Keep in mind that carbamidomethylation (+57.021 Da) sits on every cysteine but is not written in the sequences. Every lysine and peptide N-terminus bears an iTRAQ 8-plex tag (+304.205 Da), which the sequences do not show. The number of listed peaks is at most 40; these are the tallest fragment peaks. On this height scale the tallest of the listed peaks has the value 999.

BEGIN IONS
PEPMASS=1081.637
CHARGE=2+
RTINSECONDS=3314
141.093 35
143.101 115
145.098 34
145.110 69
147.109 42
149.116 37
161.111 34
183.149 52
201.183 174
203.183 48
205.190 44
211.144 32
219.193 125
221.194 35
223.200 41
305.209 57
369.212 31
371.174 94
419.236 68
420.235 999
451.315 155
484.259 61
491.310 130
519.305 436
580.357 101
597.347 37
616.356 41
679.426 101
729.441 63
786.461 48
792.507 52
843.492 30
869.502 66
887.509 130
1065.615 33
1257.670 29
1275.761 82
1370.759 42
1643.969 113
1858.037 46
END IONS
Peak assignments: 451.315 is y1; 580.357 is y2; 679.426 is y3; 792.507 is y4; 1065.615 is y6; 1275.761 is y8; 1643.969 is y12; 420.235 is b1; 519.305 is b2; 616.356 is b3; 729.441 is b4; 786.461 is b5; 887.509 is b6; 1257.670 is b9; 1370.759 is b10; 869.502 is b6-18; 491.310 is a2; 183.149 is int. PL-28; 211.144 is int. PL; 369.212 is int. PLGT; 371.174 is int. PLC; 484.259 is int. PLCI; 305.209 is cleaved tag
Possible sequences:
#1 DVPLGTPLCIIVEK (99%)
PTMs: only the fixed ones; Formula: C84[13C]14H168N22[15N]2O27S; Cleavages seen: 12 of 13; Order not fixed by the main ion series: P7-L8

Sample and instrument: Digestion was done with trypsin. The mass spectrometer was Q Exactive.